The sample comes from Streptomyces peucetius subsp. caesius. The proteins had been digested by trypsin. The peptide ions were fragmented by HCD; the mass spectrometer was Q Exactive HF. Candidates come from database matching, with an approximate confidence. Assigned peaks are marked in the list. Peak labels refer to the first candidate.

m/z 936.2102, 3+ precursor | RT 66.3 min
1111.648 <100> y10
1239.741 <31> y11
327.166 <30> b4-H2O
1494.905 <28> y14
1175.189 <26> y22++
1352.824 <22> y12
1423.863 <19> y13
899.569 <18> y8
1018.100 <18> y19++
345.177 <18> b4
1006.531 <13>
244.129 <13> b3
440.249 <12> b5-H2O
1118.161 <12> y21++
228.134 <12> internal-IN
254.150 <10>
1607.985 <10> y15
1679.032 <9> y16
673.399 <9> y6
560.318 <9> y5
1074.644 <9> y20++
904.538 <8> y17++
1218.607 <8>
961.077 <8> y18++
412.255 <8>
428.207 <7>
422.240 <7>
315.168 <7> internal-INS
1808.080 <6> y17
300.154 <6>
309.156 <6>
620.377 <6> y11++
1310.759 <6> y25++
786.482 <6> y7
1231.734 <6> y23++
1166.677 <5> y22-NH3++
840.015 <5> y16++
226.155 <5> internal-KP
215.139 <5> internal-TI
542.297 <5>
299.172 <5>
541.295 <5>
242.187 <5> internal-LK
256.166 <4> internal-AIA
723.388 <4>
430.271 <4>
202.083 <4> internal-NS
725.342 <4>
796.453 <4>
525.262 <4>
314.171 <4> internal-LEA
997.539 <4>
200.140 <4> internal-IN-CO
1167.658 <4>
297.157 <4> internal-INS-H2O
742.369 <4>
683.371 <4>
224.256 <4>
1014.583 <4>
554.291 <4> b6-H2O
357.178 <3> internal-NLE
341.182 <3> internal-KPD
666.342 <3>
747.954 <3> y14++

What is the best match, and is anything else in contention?
SVGTINSLNLEAIAALKPDLILGSQLR - 0.99

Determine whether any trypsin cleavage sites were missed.
None were missed.

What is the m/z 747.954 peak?
For m/z 747.954, the assignment is y14++: the last 14 residues (AALKPDLILGSQLR), charge 2+.

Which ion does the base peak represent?
The ion observed at m/z 1111.648 is y10. It represents the last 10 residues (PDLILGSQLR), charge 1+.

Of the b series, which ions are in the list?
b3 and b4.